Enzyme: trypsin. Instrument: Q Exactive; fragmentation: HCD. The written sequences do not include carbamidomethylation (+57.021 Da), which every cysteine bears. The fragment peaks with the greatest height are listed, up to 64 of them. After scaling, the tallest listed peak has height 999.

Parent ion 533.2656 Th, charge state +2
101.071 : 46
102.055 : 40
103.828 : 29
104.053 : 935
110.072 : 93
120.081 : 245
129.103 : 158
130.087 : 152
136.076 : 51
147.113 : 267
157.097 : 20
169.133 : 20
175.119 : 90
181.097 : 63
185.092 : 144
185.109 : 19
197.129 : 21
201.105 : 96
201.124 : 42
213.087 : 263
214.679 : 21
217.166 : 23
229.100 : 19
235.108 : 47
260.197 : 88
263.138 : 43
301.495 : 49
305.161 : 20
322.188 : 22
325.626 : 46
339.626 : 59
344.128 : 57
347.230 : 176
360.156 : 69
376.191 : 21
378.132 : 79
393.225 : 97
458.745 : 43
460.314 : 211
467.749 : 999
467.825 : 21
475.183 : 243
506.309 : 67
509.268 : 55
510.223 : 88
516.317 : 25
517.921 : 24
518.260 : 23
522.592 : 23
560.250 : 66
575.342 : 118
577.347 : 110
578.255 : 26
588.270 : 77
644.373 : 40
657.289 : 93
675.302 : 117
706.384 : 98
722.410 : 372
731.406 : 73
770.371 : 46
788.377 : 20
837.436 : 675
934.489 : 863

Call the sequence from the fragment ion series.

The precursor appears at m/z 533.2656 with charge 2+; its neutral mass is 1064.517 Da.

y-ion series, C-terminus onward, starting at 19.018 (water plus a proton):
y1 147.113: +128.095 = K
y2 260.197: +113.084 = L/I
y3 347.230: +87.033 = S
y4 460.314: +113.084 = L/I
y5 575.342: +115.028 = D
y6 722.410: +147.068 = F
y7 837.436: +115.026 = D
y8 934.489: +97.053 = P
Delta mass, final y ion to intact peptide (MH+): 131.03 = M

b series, reading in from the N-terminus, initial value a proton (1.007):
b2 229.100: +228.093 = a gap that could be D + L/I, or E + V, or M + P, or N + N
b3 344.128: +115.028 = D

The match is MPDFDLSLK (calculated mass 1064.521 Da). The mass differences alone cannot distinguish L from I.

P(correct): 0.99
Annotated peaks: 104.053 is Imm-M; 120.081 is Imm-F; 129.103 is y1-H2O+; 130.087 is y1-NH3+; 147.113 is y1+; 185.092 is internal-PD-CO; 201.105 is a2+; 201.124 is internal-LS; 213.087 is internal-PD; 229.100 is b2+; 260.197 is y2+; 344.128 is b3+; 347.230 is y3+; 360.156 is internal-PDF; 378.132 is internal-DFD; 458.745 is y8-H2O++; 460.314 is y4+; 467.749 is y8++; 475.183 is internal-PDFD; 575.342 is y5+; 588.270 is internal-PDFDL; 675.302 is internal-PDFDLS; 722.410 is y6+; 837.436 is y7+; 934.489 is y8+